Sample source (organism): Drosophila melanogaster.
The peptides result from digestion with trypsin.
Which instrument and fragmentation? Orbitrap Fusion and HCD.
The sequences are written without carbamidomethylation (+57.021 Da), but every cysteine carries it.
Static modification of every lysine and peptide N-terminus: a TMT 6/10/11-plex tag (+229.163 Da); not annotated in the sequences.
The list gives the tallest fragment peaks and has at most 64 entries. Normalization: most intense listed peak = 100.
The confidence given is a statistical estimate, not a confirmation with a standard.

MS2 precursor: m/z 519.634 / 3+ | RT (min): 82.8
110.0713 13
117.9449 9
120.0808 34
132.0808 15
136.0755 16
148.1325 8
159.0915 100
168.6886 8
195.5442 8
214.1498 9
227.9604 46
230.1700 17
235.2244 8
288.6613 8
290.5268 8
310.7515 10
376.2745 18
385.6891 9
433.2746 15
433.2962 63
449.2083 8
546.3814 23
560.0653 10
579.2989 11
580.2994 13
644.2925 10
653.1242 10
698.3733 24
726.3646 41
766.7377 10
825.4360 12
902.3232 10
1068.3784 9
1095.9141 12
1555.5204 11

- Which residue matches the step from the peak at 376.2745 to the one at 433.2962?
  The distance between the peaks is 57.0217, which fits the residue mass of glycine (G), 57.0215.

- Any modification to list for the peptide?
  No, there is none to report.

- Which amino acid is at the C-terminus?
  It is lysine (K).

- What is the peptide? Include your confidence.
  EYGFVWIGK
Reliability: confident, 99%

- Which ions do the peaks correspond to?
  m/z 120.08: imm. F
m/z 136.08: imm. Y
m/z 159.09: imm. W
m/z 230.17: intact tag
m/z 376.27: y1
m/z 433.30: y2
m/z 546.38: y3
m/z 579.30: b3
m/z 698.37: a4
m/z 726.36: b4
m/z 825.44: b5

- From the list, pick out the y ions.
  y1, y2 and y3.

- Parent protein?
  Staphylococcal nuclease domain-containing protein 1 (Tudor-SN, Q9W0S7), residues 109 to 117.